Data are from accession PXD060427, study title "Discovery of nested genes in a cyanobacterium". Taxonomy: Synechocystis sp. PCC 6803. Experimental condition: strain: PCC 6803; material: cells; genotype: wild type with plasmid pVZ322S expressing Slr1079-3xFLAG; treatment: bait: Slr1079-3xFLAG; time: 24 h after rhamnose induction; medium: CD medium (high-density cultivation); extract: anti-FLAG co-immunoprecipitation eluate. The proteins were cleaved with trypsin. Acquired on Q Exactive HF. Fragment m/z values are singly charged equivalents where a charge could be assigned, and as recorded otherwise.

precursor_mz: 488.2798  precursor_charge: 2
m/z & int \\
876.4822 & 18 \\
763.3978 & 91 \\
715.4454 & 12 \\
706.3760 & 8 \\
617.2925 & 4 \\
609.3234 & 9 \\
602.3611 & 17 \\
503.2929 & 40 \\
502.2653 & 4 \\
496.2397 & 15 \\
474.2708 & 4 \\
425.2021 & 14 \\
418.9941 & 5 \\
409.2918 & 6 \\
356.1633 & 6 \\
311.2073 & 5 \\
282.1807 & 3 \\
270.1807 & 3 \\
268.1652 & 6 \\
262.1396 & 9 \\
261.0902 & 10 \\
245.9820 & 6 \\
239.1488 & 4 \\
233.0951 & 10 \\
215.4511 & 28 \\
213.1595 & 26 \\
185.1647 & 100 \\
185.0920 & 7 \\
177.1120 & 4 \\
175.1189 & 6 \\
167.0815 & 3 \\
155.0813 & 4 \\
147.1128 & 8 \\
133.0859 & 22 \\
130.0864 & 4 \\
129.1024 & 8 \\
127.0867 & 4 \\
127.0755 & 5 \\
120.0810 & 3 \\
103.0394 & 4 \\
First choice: VLGPLAYDK
Conf.: very strong
Lower-ranked matches: nothing close
Modified residues: none
Elemental formula: C46H74N10O13
Calculated mass: 974.5437 Da
Matched intensity: 60%
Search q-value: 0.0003
Observed mass: 974.545 Da
Residues the ladder does not order: none
Peak identities: 127.0867 int. GP-CO | 129.1024 y1-H2O+ | 130.0864 y1-NH3+ | 147.1128 y1+ | 155.0813 int. GP | 185.1647 a2+ | 213.1595 b2+ | 262.1396 y2+ | 268.1652 int. LGP | 270.1807 b3+ | 282.1807 int. PLA | 425.2021 y3+ | 496.2397 y4+ | 609.3234 y5+ | 706.3760 y6+ | 763.3978 y7+ | 876.4822 y8+